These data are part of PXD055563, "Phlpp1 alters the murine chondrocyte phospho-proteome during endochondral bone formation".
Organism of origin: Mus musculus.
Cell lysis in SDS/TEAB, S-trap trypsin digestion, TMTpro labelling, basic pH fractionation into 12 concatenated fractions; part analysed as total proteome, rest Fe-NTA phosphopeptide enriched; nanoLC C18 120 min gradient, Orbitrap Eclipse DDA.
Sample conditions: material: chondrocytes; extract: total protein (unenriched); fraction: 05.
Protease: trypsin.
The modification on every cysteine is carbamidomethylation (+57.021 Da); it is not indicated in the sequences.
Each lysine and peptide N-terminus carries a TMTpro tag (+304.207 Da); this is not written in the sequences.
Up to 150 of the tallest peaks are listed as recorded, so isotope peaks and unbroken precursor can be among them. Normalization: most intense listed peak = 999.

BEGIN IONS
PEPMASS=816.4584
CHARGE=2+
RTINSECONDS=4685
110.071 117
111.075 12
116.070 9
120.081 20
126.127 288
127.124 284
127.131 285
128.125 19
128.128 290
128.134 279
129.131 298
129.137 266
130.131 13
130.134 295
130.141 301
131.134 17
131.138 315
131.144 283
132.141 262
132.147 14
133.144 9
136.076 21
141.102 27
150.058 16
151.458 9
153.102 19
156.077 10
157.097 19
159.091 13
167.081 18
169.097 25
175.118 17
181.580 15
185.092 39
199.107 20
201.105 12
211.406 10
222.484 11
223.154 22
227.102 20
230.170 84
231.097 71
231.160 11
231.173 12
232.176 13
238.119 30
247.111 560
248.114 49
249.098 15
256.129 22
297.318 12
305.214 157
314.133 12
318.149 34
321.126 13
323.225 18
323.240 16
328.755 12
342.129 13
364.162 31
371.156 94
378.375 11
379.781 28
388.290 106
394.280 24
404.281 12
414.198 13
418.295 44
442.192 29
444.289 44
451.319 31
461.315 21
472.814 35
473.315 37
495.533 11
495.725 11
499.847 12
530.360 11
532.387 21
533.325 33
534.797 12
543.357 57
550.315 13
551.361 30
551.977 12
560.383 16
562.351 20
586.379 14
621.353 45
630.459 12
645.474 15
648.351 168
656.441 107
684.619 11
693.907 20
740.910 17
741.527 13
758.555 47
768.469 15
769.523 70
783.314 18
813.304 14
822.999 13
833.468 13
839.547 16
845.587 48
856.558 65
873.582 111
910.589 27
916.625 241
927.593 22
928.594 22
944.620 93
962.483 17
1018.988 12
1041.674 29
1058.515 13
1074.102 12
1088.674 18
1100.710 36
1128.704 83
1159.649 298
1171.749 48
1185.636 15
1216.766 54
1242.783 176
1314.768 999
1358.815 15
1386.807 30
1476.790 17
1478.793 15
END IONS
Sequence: RVIISAPSADAPM (confident, 99%)
Precursor error: -0.9 ppm
Intensity explained: 74%
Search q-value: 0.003
Observed mass: 1630.902 Da
Termini: one end was not made by the enzyme
Residues the ladder does not order: I3-S5, A9-D10
Peak labels: 1314.768: b10, 247.111: y2, 131.138: tag reporter, 130.141: tag reporter, 129.131: tag reporter, 130.134: tag reporter, 128.128: tag reporter, 126.127: tag reporter, 127.131: tag reporter, 127.124: tag reporter, 131.144: tag reporter, 128.134: tag reporter, 129.137: tag reporter, 132.141: tag reporter, 916.625: a6, 305.214: tag ion, 873.582: b5, 656.441: b3-NH3, 371.156: int(PSAD), 944.620: b6, 1128.704: b8, 769.523: b4-NH3, 856.558: b5-NH3, 543.357: b2-NH3, 248.114: y2 isotope, 845.587: a5, 185.092: int(PS), 473.315: b6++ isotope, 1100.710: a8, 472.814: b6++, 318.149: y3, 238.119: int(SAP-H2O), 1041.674: b7, 442.192: int(PSADA), 141.102: int(AP-CO), 169.097: int(AP), 928.594: b6-NH3 isotope, 256.129: int(SAP), 927.593: b6-NH3, 532.387: a2, 461.315: b1, 128.125: tag reporter, 157.097: int(PS-CO), 167.081: int(PS-H2O), 131.134: tag reporter, 560.383: b2, 150.058: y1, 645.474: a3, 132.147: tag reporter, 130.131: tag reporter, 133.144: tag reporter